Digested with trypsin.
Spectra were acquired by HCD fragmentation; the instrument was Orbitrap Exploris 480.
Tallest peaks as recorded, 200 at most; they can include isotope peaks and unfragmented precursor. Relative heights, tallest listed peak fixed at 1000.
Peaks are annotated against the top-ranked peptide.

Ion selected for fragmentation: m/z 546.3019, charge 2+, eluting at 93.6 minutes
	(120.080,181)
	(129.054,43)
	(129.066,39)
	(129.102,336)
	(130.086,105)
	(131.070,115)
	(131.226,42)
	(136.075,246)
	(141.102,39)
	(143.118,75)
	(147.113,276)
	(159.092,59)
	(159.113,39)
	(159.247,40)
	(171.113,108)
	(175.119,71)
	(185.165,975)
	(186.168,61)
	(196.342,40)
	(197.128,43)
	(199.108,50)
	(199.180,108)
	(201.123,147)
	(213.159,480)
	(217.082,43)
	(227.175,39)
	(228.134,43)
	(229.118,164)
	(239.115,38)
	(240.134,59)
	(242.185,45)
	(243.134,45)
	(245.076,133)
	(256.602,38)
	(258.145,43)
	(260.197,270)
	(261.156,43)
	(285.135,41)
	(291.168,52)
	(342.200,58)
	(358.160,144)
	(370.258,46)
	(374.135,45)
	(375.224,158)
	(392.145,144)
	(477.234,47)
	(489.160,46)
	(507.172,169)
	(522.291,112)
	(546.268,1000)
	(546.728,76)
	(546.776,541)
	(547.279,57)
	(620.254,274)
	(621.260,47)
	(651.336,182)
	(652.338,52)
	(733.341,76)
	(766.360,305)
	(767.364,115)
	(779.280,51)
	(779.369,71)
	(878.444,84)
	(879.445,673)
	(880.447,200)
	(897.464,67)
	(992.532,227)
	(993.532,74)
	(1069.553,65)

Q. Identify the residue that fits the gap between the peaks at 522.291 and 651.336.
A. The residue mass of glutamate (E) is 129.043, which matches the gap of 129.045.

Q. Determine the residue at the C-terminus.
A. K (lysine).

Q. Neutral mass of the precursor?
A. A neutral mass of 1090.589 Da follows from (m/z − 1.00728) × 2.

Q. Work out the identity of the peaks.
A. {"147.113": "y1 +K", "260.197": "y2 +I", "375.224": "y3 +D", "522.291": "y4 +F", "651.336": "y5 +E", "766.360": "y6 +D", "879.445": "y7 +L", "992.532": "y8 +L", "213.159": "b2 +VL", "129.102": "y1-H2O", "130.086": "y1-NH3", "242.185": "y2-H2O", "185.165": "a2", "199.180": "int. LL-CO", "201.123": "int. LD-CO", "217.082": "int. DE-CO", "227.175": "int. LL", "229.118": "int. LD", "245.076": "int. DE", "342.200": "int. LLD", "358.160": "int. LDE", "374.135": "int. DEF-H2O", "392.145": "int. DEF", "507.172": "int. DEFD", "120.080": "immonium F", "186.168": "a2 M+1", "652.338": "y5 M+1", "767.364": "y6 M+1", "880.447": "y7 M+1", "993.532": "y8 M+1"}

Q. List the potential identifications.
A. VLLDEFDIK
Certainty: secure, 99%
Close rivals: n/a

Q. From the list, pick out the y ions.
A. y1, y2, y3, y4, y5, y6, y7 and y8.

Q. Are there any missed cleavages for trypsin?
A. None were missed.

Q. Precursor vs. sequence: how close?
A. Using the theoretical m/z of 546.3028, one obtains an error of -1.6 ppm.

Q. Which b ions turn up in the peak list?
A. b2.